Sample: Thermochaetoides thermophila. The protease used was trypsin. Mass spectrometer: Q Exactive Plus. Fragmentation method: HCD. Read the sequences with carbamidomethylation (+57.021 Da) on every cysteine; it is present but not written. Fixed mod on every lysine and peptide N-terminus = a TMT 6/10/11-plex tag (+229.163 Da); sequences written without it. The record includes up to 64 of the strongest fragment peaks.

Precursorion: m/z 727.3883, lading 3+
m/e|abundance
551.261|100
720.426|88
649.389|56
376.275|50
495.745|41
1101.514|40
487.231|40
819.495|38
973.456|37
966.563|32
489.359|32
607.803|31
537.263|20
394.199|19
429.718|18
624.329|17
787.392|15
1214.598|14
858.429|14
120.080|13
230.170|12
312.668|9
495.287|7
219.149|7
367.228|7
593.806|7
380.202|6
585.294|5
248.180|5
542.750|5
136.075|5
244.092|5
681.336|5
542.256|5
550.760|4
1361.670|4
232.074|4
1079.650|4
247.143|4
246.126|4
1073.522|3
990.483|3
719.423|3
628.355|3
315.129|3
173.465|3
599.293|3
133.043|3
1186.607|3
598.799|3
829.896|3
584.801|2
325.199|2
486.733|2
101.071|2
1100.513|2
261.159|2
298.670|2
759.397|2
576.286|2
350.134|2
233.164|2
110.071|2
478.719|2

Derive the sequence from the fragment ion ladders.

The precursor's neutral mass is 2179.143 Da, given m/z 727.3883 and charge 3+.

y fragments, read from the C-terminus, starting with one water and one proton (19.018):
y1 376.275: +357.257 = K(+229.16)
y2 489.359: +113.084 = L/I
y3 649.389: +160.030 = C(+57.02)
y4 720.426: +71.037 = A
y5 819.495: +99.069 = V
y6 966.563: +147.068 = F
y7 1079.650: +113.087 = L/I
MH+ exceeds the last y ion by 1100.50, corresponding to a gap (residues unknown)

b series (read from the N-terminus; start 1.007, a proton):
b1 367.228: +366.221 = H with the terminal +229.16
b2 495.287: +128.059 = Q
b3 624.329: +129.042 = E
b4 787.392: +163.063 = Y
b5 858.429: +71.037 = A
b6 973.456: +115.027 = D
b7 1101.514: +128.058 = Q
b8 1214.598: +113.084 = L/I
b9 1361.670: +147.072 = F

The peptide in the match is HQEYADQIFVACIK, at 2179.150 Da by calculation. These steps cannot tell L from I.

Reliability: very strong
Labelled peaks:
y_1 376.28
y_2 489.36
y_3 649.39
y_3^2+ 325.20
y_4 720.43
y_5 819.50
y_6 966.56
y_7 1079.65
b_1 367.23
b_2 495.29
b_3 624.33
b_3^2+ 312.67
b_4 787.39
b_4^2+ 394.20
b_5 858.43
b_5^2+ 429.72
b_6 973.46
b_6^2+ 487.23
b_7 1101.51
b_7^2+ 551.26
b_8 1214.60
b_8^2+ 607.80
b_9 1361.67
b_9^2+ 681.34
b_6-17^2+ 478.72
b_7-18^2+ 542.26
b_7-17^2+ 542.75
b_8-18^2+ 598.80
b_8-17^2+ 599.29
a_4 759.40
a_7 1073.52
a_8 1186.61
internal FV-28 219.15
internal AC 232.07
internal IF-28 233.16
internal DQ 244.09
internal FV 247.14
internal IF 261.16
internal ADQ 315.13
internal YAD 350.13
immonium Q 101.07
immonium H 110.07
immonium F 120.08
immonium C(cam) 133.04
immonium Y 136.08
cleaved tag 230.17